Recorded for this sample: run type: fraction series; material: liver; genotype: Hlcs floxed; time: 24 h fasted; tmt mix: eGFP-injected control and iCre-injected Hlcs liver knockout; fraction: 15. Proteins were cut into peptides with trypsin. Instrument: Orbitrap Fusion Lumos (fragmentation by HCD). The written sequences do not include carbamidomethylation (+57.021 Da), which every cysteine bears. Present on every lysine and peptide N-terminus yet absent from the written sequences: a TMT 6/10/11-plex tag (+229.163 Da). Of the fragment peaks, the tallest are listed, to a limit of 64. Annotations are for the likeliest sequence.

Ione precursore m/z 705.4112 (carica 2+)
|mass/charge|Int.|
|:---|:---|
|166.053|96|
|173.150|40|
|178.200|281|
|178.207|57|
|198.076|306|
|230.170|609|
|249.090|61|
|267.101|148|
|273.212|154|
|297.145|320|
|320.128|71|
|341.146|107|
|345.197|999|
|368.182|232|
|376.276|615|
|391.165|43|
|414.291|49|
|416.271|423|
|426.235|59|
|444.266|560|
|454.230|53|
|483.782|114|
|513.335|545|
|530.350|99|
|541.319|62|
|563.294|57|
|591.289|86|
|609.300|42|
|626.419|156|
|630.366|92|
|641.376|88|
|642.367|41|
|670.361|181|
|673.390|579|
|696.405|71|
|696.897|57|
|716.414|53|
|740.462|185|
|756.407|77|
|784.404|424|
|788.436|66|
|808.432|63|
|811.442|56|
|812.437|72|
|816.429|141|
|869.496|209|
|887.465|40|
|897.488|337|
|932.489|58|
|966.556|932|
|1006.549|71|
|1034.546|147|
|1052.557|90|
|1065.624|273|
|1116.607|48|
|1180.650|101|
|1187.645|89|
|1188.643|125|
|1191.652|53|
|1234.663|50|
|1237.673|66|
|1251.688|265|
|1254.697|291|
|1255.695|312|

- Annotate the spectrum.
  - y1+ +K, 376.276
- y2+ +H, 513.335
- y3+ +L, 626.419
- y4+ +N, 740.462
- y5+ +E, 869.496
- y6+ +P, 966.556
- y6++, 483.782
- y7+ +V, 1065.624
- b1+ +D, 345.197
- b2+ +V, 444.266
- b3+ +P, 541.319
- b4+ +E, 670.361
- b5+ +N, 784.404
- b6+ +L, 897.488
- b7+ +H, 1034.546
- a2+, 416.271
- a4+, 642.367
- a5+, 756.407
- a7+, 1006.549
- precursor-H2O++, 696.405
- precursor-NH3++, 696.897
- internal PEN, 341.146
- internal PENL, 454.230
- internal PENLH, 591.289
- intact tag, 230.170

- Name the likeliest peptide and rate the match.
  DVPENLHK 99%

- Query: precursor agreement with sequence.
  Compared with the calculated m/z (705.4113), the error amounts to -0.1 ppm.

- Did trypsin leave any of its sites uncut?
  Missed cleavages: none.

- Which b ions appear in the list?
  b1, b2, b3, b4, b5, b6 and b7.

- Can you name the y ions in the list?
  y1, y2, y3, y4, y5, y6 and y7.